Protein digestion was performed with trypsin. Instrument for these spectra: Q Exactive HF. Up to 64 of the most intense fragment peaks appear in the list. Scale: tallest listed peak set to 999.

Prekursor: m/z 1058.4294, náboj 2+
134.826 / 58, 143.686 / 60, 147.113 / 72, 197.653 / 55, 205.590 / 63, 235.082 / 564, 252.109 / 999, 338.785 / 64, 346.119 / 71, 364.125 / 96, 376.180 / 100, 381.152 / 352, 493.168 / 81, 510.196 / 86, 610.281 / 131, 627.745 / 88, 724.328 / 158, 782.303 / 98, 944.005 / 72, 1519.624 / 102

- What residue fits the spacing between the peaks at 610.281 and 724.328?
  Difference 114.047, in line with asparagine (N) (residue mass 114.043).

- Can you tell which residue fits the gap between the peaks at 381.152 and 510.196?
  Difference 129.044, in line with glutamate (E) (residue mass 129.043).

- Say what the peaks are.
  y1 +K 147.113; y3 +ND 376.180; y5 +SF 610.281; y6 +N 724.328; y13 1519.624; b2 +NH 252.109; b3 +E 381.152; b4 +E 510.196; b7 +SNA 782.303; b2-NH3 235.082; b3-NH3 364.125; b4-NH3 493.168

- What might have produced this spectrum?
  NHEESNANMNNHNSFNDK
Estimated confidence: 99%

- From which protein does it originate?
  Parasite-infected erythrocyte surface protein (PF3D7_0501200, Q8I488), residues 92 to 109.

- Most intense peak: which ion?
  Peak m/z 252.109 -> b2: the first 2 residues (NH), charge 1+.

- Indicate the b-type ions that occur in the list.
  b2, b3, b4 and b7.

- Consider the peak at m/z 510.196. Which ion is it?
  Peak at m/z 510.196, assigned b4: the first 4 residues (NHEE), charge 1+.